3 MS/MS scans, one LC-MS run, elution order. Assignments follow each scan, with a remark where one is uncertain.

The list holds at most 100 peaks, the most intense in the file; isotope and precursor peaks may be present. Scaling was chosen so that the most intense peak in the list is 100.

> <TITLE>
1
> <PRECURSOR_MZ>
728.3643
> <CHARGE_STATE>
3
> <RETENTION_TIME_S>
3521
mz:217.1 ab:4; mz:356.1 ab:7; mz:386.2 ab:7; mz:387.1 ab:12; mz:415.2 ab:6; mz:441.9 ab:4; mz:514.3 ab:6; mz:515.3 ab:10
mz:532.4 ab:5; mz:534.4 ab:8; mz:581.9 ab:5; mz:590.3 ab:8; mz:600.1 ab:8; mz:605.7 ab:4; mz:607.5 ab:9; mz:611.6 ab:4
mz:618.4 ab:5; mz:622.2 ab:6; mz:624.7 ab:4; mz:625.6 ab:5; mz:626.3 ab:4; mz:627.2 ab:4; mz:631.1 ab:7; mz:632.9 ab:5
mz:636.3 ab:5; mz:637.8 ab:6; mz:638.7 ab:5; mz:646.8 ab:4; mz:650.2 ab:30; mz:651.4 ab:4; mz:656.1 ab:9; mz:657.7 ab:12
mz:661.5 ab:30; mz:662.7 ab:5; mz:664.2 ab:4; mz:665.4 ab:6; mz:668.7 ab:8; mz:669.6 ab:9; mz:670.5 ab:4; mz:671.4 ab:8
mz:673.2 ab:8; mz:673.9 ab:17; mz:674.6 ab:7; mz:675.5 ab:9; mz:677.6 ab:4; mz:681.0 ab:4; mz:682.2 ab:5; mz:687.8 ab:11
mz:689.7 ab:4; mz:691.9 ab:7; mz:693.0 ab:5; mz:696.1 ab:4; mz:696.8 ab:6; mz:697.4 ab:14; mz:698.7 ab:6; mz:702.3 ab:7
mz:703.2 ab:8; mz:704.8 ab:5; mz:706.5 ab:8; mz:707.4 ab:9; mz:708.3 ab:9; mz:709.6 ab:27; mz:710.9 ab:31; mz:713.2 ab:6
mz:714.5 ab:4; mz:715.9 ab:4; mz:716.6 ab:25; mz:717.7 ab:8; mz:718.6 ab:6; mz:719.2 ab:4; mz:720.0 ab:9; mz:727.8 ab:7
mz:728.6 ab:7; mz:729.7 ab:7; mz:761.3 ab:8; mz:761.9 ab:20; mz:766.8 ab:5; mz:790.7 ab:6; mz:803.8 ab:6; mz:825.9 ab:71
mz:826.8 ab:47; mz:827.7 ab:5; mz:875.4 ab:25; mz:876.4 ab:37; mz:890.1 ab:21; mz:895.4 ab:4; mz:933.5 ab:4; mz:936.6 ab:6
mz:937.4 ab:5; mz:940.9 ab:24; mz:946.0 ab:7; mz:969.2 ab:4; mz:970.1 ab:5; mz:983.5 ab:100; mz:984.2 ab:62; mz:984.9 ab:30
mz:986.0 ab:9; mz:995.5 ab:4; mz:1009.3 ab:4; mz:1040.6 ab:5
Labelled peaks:
- y3 +NPR, 386.2
- y12++, 661.5
- y15++ +EEA, 825.9
- y16++ +V, 875.4
- y18++ +SE, 983.5
- y18+++, 656.1
- b2 +SE, 217.1
- b17-H2O++, 890.1
Plausible peptides:
1. SESEVEEAAAIIAQRPDNPR picked at isotope +1	0.30
2. SESEVEEAAAIIAQ[+0.9840]RPDNPR	0.30
3. SESEVEEAAAIIAQRPDN[+0.9840]PR	0.25
Neutral mass: 2182.071 Da (M+1 peak)

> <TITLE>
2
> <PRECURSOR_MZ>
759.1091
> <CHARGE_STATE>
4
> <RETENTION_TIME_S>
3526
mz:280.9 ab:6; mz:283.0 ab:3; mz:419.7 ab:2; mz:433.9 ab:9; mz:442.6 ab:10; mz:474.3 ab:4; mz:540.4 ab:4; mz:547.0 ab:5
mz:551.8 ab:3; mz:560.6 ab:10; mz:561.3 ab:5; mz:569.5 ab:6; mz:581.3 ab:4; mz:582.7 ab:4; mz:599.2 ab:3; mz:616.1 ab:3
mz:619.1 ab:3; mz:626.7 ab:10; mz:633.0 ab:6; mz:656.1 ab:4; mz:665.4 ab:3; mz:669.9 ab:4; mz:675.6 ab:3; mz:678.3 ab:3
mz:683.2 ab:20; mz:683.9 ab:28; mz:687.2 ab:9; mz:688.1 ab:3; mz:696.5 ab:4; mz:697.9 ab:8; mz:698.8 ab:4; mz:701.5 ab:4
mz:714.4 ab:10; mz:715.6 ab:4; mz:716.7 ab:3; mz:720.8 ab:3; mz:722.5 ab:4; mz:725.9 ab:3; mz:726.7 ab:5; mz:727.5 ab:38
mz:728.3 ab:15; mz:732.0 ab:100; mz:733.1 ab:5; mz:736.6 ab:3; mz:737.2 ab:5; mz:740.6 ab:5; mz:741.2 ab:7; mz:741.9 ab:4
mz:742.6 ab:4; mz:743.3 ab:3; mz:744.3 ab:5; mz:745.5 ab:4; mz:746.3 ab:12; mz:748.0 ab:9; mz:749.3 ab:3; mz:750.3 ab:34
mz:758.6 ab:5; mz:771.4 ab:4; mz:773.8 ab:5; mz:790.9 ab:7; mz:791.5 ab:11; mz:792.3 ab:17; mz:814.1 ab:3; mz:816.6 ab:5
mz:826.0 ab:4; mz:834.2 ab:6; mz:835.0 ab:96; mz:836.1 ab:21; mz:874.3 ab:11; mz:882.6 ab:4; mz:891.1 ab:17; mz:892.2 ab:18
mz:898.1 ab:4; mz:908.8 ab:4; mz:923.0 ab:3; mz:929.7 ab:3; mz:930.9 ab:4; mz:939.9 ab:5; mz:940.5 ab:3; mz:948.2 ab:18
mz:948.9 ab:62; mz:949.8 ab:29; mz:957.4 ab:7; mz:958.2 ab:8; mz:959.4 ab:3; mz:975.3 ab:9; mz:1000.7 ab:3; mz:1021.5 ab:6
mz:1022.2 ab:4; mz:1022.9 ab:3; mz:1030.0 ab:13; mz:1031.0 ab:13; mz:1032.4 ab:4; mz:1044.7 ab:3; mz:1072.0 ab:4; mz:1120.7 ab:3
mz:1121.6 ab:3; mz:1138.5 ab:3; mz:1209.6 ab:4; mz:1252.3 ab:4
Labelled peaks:
- y13++, 748.0
- y14++ +S, 791.5
- y15++ +S, 835.0
- y17++ +NL, 948.9
- y18++ +Y, 1030.0
- y18+++, 687.2
- b6, 599.2
- b7 +D, 714.4
- b8 +C[+57.0215], 874.3
- b9 +T, 975.3
- b10 +Y, 1138.5
- b9-NH3, 958.2
- b9-NH3 13C, 959.4
Plausible peptides:
1. TPQNSADC[+57.0215]TYNLSSTLTLTSTQ[+0.9840]YNSHK	0.30
2. TPQNSADC[+57.0215]TYNLSSTLTLTSTQYN[+0.9840]SHK	0.30
3. TPQNSADC[+57.0215]TYNLSSTLTLTSTQYNSHK picked at isotope +1	0.25
Neutral mass: 3032.407 Da

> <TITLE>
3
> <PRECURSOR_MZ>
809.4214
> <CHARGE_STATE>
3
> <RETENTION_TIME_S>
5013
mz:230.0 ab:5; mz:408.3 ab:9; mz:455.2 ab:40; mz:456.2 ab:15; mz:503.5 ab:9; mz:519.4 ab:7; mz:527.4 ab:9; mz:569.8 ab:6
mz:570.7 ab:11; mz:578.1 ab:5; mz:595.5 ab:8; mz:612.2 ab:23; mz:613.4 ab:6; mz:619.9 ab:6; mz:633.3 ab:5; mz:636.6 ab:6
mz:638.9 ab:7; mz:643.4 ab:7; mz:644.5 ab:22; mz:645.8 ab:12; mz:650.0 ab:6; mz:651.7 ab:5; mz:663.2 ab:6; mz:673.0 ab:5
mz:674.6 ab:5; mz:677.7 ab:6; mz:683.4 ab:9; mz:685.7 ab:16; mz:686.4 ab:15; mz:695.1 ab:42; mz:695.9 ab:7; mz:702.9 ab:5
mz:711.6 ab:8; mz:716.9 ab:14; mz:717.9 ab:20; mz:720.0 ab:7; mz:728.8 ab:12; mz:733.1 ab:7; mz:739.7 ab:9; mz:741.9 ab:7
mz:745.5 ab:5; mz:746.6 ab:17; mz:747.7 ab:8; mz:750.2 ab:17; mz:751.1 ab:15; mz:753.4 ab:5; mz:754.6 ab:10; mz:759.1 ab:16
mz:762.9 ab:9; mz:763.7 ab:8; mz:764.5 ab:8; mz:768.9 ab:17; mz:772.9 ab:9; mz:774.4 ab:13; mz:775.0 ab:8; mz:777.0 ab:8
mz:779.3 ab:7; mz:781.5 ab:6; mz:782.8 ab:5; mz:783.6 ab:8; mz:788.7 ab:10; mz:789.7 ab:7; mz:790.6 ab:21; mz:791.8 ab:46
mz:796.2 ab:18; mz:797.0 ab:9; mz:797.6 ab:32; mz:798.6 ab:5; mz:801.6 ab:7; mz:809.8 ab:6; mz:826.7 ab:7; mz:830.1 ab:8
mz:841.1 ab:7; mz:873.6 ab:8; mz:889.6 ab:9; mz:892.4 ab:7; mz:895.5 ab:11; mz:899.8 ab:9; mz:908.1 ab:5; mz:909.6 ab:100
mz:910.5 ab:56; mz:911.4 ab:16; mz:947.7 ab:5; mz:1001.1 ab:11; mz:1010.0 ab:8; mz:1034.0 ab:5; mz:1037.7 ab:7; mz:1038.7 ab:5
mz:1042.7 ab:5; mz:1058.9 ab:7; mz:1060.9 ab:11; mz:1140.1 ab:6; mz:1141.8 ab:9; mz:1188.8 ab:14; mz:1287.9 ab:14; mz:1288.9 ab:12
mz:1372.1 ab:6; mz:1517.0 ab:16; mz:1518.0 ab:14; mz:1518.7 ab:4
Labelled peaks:
- y3 +NFK, 408.3
- y6 +VGM[+15.9949], 711.6
- y8 +PT, 909.6
- y8++, 455.2
- y9 +Q, 1037.7
- y12++ +QVT, 683.4
- y14++ +NL, 797.0
- b6, 633.3
- b7 +L, 746.6
- b9 +SN, 947.7
- b10 +L, 1060.9
- b11 +Q, 1188.8
- b12 +V, 1287.9
- b12++, 644.5
- b13++ +T, 695.1
- b14 +Q, 1517.0
- b14++, 759.1
- b19++, 1010.0
- b14-H2O++, 750.2
- b7 13C, 747.7
- y8 13C, 910.5
- y9 13C, 1038.7
- b12 13C, 1288.9
- b14 13C, 1518.0
Plausible peptides:
1. LLDFGSLSNLQVTQPTVGM[+15.9949]NFK picked at isotope +1	0.85
Matched intensity: 39%
From protein: Small ribosomal subunit protein eS17 (Rps17, P63276)
Species: Mus musculus
Neutral mass: 2425.242 Da (M+1 peak)

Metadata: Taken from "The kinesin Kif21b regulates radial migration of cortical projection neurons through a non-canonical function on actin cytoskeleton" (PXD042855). This sample is of Mus musculus origin. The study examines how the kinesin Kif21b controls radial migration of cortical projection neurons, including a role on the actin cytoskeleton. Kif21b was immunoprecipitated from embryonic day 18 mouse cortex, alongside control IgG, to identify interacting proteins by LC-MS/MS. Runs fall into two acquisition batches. Sample details: material: brain cortex; time: embryonic day 18. Protease: trypsin. Setup: Orbitrap Exploris 480, CID. Fragment m/z values are accurate only to about 0.5.